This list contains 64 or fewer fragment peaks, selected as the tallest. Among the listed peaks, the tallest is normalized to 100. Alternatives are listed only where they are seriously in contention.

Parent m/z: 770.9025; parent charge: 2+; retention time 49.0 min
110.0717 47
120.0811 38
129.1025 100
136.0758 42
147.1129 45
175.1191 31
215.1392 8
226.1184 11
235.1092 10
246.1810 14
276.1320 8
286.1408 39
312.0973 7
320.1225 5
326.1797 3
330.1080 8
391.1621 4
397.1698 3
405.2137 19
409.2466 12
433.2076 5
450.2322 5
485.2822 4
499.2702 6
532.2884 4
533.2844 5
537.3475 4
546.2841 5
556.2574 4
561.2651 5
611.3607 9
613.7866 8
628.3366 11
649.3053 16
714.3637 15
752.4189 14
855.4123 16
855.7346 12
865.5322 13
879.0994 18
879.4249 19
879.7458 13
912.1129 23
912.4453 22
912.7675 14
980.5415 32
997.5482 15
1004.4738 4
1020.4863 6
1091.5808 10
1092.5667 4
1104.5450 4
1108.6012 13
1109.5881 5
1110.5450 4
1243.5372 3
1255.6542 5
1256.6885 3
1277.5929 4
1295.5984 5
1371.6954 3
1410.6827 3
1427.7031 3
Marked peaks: [(147.1129, "y1"), (246.1810, "y2"), (409.2466, "y3"), (537.3475, "y4"), (752.4189, "y6"), (980.5415, "y8"), (1108.6012, "y9"), (1255.6542, "y10"), (628.3366, "y10++"), (1427.7031, "y12"), (714.3637, "y12++"), (286.1408, "b3"), (433.2076, "b4"), (561.2651, "b5"), (1004.4738, "b9"), (129.1025, "y1-H2O"), (1091.5808, "y9-NH3"), (546.2841, "y9-NH3++"), (1410.6827, "y12-NH3"), (1277.5929, "b11-H2O"), (405.2137, "a4"), (320.1225, "int(GDF)"), (391.1621, "int(DFQ)"), (120.0811, "imm(F)"), (136.0758, "imm(Y)")]
Best hit: LGDFQDLNTKYVK [99%]
Chemical formula: C70H109N17O22
Monoisotopic mass: 1539.7933 Da
Explained intensity: 53%
From protein: Transcription factor CP2-like protein 1 (Tfcp2l1, Q3UNW5)
Protein positions: 85-97
Observed mass: 1539.790 Da
Stretches of unproven order: G2-D3, D6-L7, N8-T9

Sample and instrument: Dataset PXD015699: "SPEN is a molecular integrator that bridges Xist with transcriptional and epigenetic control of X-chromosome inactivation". Organism: Mus musculus. Conditions of this sample: material: nuclear extract; extract: GFP-trap immunoprecipitate. enzyme=trypsin. Instrument and fragmentation method: Q Exactive HF-X, HCD.